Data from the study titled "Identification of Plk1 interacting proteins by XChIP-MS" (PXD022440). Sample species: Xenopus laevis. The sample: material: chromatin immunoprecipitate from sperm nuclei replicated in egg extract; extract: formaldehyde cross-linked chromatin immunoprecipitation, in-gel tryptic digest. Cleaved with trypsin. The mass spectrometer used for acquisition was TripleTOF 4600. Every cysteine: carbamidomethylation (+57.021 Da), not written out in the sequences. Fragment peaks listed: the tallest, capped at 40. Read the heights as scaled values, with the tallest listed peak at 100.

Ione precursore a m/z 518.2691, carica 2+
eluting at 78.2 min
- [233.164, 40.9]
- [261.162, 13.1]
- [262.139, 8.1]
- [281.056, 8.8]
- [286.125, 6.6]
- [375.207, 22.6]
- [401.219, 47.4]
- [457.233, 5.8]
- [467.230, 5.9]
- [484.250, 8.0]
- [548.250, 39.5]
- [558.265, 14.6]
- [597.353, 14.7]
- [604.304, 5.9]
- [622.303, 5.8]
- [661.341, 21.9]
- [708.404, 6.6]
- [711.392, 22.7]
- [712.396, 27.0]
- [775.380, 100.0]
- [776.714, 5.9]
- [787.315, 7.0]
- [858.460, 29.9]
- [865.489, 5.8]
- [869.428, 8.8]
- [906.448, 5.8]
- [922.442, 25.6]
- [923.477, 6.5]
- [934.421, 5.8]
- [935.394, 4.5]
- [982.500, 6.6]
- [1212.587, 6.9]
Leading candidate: IFNLM[Oxidation]PER [0.99]
Modified residues: oxidation on M5 | Theoretical neutral mass: 1034.5219 Da | Mass error: +1.7 ppm | Bond coverage: 5 of 7 | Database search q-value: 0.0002 | Neutral mass: 1034.524 Da | Stretches of unproven order: P6-R8
Peaks accounted for: 401.219: y3 +PER, 548.250: y4 +M[Oxidation], 661.341: y5 +L, 775.380: y6 +N, 922.442: y7 +F, 261.162: b2 +IF, 375.207: b3 +N, 858.460: y7-CH4SO, 233.164: a2